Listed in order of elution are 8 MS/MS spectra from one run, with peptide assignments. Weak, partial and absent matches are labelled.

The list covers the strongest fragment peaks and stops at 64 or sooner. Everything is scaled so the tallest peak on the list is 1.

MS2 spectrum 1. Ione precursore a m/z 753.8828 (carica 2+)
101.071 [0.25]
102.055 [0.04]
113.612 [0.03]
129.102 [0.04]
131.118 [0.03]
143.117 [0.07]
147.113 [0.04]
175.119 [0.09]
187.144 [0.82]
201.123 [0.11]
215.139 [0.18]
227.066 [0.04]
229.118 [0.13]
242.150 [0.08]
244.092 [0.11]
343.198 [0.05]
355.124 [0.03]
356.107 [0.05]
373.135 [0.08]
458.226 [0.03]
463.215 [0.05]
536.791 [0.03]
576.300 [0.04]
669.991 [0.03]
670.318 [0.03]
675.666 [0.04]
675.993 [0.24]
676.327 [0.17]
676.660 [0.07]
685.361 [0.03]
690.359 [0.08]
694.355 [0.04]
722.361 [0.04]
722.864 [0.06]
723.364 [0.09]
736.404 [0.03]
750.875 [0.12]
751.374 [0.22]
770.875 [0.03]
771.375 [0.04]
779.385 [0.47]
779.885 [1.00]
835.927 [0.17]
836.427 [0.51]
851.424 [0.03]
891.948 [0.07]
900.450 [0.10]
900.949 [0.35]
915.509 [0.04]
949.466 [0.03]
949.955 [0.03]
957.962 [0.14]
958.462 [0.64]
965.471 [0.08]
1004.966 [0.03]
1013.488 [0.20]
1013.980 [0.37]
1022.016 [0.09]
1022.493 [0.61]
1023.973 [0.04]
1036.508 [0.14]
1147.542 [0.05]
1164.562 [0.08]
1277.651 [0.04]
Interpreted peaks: y1 +K = 147.113; y4 +NSD = 463.215; y5 +L = 576.300; y6 +F = 723.364; y7 +Q = 851.424; y8 +N = 965.471; y9 +A = 1036.508; y10 +Q = 1164.562; y11 +I = 1277.651; b2 +EV = 229.118; y1-H2O = 129.102; y10-NH3 = 1147.542; a1 = 102.055; a2 = 201.123; Q immonium = 101.071
Rank 1: EVIQANQFLNSDK via the M+1 peak
Match confidence: fairly high, 90%
Other possibilities: -
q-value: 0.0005

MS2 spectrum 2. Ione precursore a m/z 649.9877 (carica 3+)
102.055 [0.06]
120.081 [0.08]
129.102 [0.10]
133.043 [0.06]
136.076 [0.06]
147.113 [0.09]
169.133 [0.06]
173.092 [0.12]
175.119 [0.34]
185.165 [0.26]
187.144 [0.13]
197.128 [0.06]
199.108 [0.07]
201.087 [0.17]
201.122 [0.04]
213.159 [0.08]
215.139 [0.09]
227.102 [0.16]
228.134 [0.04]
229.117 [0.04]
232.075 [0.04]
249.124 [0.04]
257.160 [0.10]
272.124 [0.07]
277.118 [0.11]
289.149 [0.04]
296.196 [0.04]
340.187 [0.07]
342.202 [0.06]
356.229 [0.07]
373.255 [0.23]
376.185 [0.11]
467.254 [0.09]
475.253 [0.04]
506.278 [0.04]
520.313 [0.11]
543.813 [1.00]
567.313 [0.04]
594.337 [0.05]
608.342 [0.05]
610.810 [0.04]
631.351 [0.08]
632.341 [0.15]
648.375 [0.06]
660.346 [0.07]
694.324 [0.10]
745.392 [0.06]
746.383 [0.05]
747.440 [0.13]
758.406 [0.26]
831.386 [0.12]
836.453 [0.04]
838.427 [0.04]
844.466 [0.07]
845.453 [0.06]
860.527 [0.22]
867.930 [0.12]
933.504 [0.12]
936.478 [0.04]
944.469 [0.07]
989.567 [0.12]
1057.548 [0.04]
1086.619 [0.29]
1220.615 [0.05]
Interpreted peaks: y1 +R = 175.119; y7 = 694.324; y8 +H = 831.386; y9 +L = 944.469; y10 +L = 1057.548; y11 +Y = 1220.615; y11++ = 610.810; y12++ +V = 660.346; y14++ +PV = 758.406; y15++ +C[Carbamidomethyl] = 838.427; b2 +AE = 201.087; b3 +A = 272.124; a2 = 173.092; internal PVV = 296.196; E immonium = 102.055; C(cam) immonium = 133.043; Y immonium = 136.076
Rank 1: AEAC[Carbamidomethyl]PVVYLLHGYGGNAR via the M+1 peak
Match confidence: high, 99%
Other possibilities: -
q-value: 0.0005

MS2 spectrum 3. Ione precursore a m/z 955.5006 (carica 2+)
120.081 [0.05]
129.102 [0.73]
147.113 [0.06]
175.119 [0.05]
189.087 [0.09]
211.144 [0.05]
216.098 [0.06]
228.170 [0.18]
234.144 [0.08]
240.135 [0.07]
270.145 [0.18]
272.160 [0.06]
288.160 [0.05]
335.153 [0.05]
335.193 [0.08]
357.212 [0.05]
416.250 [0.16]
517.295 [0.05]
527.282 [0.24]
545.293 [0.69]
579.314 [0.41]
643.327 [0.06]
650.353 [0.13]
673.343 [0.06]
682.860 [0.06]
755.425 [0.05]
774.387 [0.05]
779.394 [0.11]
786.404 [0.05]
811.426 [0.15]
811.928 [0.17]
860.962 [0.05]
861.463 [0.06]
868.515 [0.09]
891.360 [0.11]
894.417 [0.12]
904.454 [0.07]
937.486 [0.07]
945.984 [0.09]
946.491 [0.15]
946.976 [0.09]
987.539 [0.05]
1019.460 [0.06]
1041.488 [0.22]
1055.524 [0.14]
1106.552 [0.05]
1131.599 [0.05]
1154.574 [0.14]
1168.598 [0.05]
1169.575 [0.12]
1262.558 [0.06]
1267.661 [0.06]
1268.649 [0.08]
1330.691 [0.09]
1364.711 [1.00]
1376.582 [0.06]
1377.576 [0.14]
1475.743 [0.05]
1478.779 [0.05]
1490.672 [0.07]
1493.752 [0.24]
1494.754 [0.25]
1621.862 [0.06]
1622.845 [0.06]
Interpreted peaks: y1 +K = 147.113; y2 +S = 234.144; y3 +T = 335.193; y5 +PF = 579.314; y6 +A = 650.353; y7 +E = 779.394; y8 +D = 894.417; y9 +F = 1041.488; y10 +L = 1154.574; y11 +L = 1267.661; y12 +P = 1364.711; y12++ = 682.860; y13 +E = 1493.752; y14 +K = 1621.862; y14++ = 811.426; y15++ +V = 860.962; b2 +TS = 189.087; b4 +VK = 416.250; b5 +E = 545.293; b7 +PL = 755.425; b8 +L = 868.515; b12 = 1330.691; y1-H2O = 129.102; y13-H2O = 1475.743; b3-H2O = 270.145; b5-H2O = 527.282; a5 = 517.295; precursor-NH3++ = 946.491; internal PL = 211.144; internal VK = 228.170; internal VKE = 357.212; F immonium = 120.081; y14++ M+1 = 811.928; y15++ M+1 = 861.463; y13 M+1 = 1494.754
Rank 1: TSVKEPLLFDEAPFTSK via the M+1 peak
Match confidence: high, 99%
Other possibilities: -
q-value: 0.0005

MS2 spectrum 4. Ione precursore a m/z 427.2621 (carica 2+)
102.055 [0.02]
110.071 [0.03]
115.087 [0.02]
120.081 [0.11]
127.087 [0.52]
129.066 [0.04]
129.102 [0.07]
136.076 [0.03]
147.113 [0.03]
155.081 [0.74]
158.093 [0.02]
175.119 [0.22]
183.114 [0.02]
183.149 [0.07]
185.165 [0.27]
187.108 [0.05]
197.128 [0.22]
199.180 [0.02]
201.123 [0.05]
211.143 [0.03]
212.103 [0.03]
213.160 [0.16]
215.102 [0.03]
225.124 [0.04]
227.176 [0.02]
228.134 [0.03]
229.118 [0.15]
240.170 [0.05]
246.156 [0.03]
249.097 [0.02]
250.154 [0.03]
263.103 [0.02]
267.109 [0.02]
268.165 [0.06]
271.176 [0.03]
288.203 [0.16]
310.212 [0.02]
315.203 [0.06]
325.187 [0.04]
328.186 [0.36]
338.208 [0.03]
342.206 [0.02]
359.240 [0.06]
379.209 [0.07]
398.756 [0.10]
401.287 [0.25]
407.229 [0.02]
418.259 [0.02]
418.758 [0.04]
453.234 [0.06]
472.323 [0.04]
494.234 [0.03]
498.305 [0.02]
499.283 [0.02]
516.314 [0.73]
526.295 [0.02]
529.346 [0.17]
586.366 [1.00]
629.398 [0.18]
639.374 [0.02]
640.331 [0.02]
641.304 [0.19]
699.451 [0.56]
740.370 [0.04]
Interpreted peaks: y1 +R = 175.119; y2 +A = 246.156; y3 +L = 359.240; y4 +L = 472.323; y5 +G = 529.346; y6 +G = 586.366; y7 +L = 699.451; y8++ +P = 398.756; b2 +GP = 155.081; b3 +L = 268.165; b4 +G = 325.187; y1-NH3 = 158.093; b3-H2O = 250.154; a2 = 127.087; a3 = 240.170; precursor-H2O++ = 418.259; precursor-NH3++ = 418.758; internal PL-CO = 183.149; internal LL-CO = 199.180; internal PL = 211.143; internal LL = 227.176; internal LGG = 228.134
Rank 1: GPLGGLLAR
Match confidence: fairly high, 90%
Other possibilities: -
Precursor error: -9.9 ppm | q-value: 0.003 | From protein: Thiol peroxidase (tpx, A0A139LQW5)

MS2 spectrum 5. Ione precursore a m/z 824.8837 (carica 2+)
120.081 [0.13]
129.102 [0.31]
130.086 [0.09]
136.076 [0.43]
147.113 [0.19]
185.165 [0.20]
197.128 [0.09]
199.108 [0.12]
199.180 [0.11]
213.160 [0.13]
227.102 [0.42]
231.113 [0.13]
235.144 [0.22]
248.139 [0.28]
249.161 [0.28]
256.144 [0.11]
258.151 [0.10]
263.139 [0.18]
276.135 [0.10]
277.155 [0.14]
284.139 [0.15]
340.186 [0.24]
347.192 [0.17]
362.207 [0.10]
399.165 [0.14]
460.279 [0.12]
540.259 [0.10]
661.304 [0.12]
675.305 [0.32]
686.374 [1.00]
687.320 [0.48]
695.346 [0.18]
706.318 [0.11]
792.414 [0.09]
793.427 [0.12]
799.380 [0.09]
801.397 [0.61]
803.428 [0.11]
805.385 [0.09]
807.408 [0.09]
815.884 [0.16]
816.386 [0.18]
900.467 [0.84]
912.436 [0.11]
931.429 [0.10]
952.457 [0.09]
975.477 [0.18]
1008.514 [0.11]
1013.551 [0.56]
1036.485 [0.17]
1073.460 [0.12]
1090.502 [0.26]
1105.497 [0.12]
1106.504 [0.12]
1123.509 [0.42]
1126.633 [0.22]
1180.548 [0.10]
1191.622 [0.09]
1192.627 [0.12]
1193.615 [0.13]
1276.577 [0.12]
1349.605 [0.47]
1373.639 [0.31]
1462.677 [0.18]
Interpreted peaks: y1 +K = 147.113; y8 = 803.428; y10 +GD = 975.477; y11 +N[Deamidated] = 1090.502; y12 +W = 1276.577; y13 +P = 1373.639; y13++ = 687.320; b2 +QF = 276.135; y1-H2O = 129.102; y1-NH3 = 130.086; a2 = 248.139; precursor-H2O++ = 815.884; internal PWN[Deamidated] = 399.165; F immonium = 120.081; precursor-H2O++ M+1 = 816.386
Rank 1: QFPWN[Deamidated]GDSDALQAAK
Match confidence: fairly high, 90%
Other possibilities: -
Precursor error: -0.0 ppm | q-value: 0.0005 | From protein: Xylose isomerase (xylA, A0A139KN72)

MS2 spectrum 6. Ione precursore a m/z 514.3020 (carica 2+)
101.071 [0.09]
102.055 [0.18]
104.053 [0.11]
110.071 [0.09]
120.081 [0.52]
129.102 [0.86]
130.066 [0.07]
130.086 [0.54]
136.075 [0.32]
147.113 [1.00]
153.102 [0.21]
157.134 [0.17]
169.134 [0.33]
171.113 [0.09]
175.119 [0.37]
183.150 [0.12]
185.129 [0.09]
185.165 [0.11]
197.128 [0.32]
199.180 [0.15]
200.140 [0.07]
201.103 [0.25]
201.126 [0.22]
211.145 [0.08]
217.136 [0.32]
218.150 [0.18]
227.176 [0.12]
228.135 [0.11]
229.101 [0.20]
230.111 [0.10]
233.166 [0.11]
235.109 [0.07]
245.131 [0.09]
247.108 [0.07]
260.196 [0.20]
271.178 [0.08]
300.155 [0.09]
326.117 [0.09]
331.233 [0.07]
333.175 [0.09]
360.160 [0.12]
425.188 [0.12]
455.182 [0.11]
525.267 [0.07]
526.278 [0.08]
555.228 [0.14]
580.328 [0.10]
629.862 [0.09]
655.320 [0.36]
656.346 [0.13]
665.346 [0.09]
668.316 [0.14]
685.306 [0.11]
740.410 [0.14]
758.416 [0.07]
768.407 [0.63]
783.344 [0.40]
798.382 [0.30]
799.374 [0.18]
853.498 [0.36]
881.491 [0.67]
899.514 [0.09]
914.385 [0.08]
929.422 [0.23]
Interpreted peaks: y1 +K = 147.113; y2 +L = 260.196; b4 = 526.278; b5 +E = 655.320; b6 +L = 768.407; b7 +L = 881.491; y1-H2O = 129.102; y1-NH3 = 130.086; a2 = 229.101; a6 = 740.410; a7 = 853.498; E immonium = 102.055
Rank 1: C[Pyro-carbamidomethyl]IIRELLK
Match confidence: low, 55%
Other possibilities: something unlisted (low, 45%)

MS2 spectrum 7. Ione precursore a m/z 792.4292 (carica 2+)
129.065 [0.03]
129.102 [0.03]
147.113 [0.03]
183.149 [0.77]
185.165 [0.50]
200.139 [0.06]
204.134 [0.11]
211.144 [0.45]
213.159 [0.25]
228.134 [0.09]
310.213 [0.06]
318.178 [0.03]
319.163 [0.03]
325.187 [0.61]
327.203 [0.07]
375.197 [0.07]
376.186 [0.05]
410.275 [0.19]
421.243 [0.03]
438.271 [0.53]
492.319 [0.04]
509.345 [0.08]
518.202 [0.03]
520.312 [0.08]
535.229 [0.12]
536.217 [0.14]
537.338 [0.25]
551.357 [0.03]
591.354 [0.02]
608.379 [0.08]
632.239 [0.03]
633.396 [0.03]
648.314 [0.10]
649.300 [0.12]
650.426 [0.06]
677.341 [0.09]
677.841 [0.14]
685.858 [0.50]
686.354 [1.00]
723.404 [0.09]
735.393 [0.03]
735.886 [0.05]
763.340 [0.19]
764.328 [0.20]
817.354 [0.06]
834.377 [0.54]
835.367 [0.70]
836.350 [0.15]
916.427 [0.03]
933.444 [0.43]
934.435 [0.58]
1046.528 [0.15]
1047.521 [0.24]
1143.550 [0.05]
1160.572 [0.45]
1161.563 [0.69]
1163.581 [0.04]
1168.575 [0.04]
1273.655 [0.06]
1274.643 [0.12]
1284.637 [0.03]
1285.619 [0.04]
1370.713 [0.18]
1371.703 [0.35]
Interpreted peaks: y1 +K = 147.113; y2 +G = 204.134; y3 +N[Deamidated] = 319.163; y4 +G = 376.186; y5 +C[Carbamidomethyl] = 536.217; y6 +I = 649.300; y7 +D = 764.328; y8 +A = 835.367; y9 +V = 934.435; y10 +L = 1047.521; y11 +N = 1161.563; y12 +I = 1274.643; y13 +P = 1371.703; y13++ = 686.354; y14++ +V = 735.886; b2 +LV = 213.159; b3 +P = 310.213; b5 +IN = 537.338; b6 +L = 650.426; y1-H2O = 129.102; y8-H2O = 817.354; y9-H2O = 916.427; y11-H2O = 1143.550; y13-H2O++ = 677.341; y13-NH3++ = 677.841; b5-NH3 = 520.312; b6-NH3 = 633.396; a2 = 185.165; a5 = 509.345; internal PI-CO = 183.149; internal IN-CO = 200.139; internal PI = 211.144; internal IN = 228.134; internal PIN = 325.187; internal NLV = 327.203; internal PINL = 438.271; internal PINLVA = 608.379
Rank 1: LVPINLVADIC[Carbamidomethyl]GN[Deamidated]GK
Match confidence: fairly high, 90%
Other possibilities: -
Precursor error: +3.1 ppm | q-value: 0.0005

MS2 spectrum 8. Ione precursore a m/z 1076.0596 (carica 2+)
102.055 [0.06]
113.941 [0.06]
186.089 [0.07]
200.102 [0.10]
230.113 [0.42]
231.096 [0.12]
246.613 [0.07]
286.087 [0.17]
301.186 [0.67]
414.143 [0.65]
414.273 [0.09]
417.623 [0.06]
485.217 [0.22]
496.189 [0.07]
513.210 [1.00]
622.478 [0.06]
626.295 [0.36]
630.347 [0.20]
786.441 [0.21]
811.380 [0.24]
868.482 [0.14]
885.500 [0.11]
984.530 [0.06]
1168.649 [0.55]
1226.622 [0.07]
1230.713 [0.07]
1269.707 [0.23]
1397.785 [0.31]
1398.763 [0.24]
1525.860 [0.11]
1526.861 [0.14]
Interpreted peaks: y3 +PGK = 301.186; y4 +L = 414.273; y6 +TD = 630.347; y8 +GV = 786.441; y9 +V = 885.500; y12 +PSV = 1168.649; y13 +T = 1269.707; y15 +GA = 1397.785; b3 +C[Pyro-carbamidomethyl]AA = 286.087; b4 +Q = 414.143; b5 +V = 513.210; b6 +L = 626.295; b8 +QG = 811.380; y9-NH3 = 868.482; b5-NH3 = 496.189; a5 = 485.217; internal QG = 186.089; internal AQ = 200.102; internal GAT = 230.113
Rank 1: C[Pyro-carbamidomethyl]AAQVLQGATPSVVGVTDLPGK
Match confidence: medium, 70%
Other possibilities: something unlisted (very low, 30%)

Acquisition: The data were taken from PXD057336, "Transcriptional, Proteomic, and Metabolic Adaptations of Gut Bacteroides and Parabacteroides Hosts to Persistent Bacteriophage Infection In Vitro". The peptides come from proteins digested with trypsin. Instrument: Orbitrap Exploris 480, HCD.